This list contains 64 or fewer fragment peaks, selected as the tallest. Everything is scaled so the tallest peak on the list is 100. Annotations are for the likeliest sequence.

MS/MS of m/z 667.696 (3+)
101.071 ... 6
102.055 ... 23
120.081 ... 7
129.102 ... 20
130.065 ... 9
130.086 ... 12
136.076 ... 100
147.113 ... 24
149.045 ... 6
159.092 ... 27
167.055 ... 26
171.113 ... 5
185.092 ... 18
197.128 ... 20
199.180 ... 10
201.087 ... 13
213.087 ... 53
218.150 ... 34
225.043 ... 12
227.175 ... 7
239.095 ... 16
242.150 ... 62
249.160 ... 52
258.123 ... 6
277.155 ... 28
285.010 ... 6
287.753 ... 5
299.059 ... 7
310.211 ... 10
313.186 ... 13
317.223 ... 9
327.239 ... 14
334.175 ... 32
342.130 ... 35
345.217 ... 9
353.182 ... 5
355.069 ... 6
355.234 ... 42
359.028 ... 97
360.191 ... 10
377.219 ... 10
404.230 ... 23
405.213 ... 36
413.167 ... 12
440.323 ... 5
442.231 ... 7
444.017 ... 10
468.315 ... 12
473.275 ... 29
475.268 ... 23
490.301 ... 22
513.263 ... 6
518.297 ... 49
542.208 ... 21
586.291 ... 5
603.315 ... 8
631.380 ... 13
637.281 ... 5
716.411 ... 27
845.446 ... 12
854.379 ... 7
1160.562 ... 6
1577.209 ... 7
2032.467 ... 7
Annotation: 147.113 = y1, 218.150 = y2, 404.230 = y3, 475.268 = y4, 603.315 = y5, 716.411 = y6, 845.446 = y7, 1160.562 = y10, 277.155 = b2, 334.175 = b3, 405.213 = b4, 518.297 = b5, 631.380 = b6, 129.102 = y1-18, 130.086 = y1-17, 586.291 = y5-17, 249.160 = a2, 377.219 = a4, 490.301 = a5, 171.113 = internal LG, 185.092 = internal PD-28, 199.180 = internal LI-28, 201.087 = internal EA, 213.087 = internal PD, 227.175 = internal LI, 242.150 = internal LQ, 258.123 = internal AW, 313.186 = internal LQA, 342.130 = internal PDE, 355.234 = internal LGAL, 413.167 = internal PDEA, 442.231 = internal AELQ, 542.208 = internal PDEAE, 101.071 = Q immonium, 102.055 = E immonium, 136.076 = Y immonium, 159.092 = W immonium
Top hit: YLGALILPDEAELQAWAK - almost certain
Modified residues: none
Calculated monoisotopic mass: 2000.0619 Da
Matched intensity: 71%
Measured neutral mass: 2000.066 Da
Residues the ladder does not order: Y1-L2, L7-P8, D9-A11

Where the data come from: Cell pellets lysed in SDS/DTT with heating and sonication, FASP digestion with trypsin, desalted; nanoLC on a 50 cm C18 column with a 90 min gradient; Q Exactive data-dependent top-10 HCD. The sample: material: cell pellet. Proteolytic enzyme: trypsin. The instrument was Q Exactive.